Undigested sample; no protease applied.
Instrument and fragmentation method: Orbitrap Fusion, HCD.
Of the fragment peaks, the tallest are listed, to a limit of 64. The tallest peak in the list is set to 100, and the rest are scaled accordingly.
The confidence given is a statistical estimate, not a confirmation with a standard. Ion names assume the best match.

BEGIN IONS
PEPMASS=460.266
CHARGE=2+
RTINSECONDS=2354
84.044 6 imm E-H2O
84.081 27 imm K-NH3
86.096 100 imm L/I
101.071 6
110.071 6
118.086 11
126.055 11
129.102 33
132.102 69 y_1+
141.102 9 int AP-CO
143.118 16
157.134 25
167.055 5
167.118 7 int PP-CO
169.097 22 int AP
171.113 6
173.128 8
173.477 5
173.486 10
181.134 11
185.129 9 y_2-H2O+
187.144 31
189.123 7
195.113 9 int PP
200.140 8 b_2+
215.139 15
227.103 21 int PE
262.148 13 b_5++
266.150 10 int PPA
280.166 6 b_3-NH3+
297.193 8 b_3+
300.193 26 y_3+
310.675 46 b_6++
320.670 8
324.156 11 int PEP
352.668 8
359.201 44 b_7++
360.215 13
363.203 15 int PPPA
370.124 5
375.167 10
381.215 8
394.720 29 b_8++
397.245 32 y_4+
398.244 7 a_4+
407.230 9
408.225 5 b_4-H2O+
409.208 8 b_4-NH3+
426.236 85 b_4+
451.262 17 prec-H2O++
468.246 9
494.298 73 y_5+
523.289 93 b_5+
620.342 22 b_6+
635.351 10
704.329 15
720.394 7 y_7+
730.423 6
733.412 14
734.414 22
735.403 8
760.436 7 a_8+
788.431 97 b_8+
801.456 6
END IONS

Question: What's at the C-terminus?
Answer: Leucine or isoleucine [L/I].

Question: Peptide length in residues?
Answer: Number of residues: 9.

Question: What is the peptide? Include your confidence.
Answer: KAPEPPPAL - almost certain

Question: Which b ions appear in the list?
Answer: b2, b3, b4, b5, b6, b7 and b8.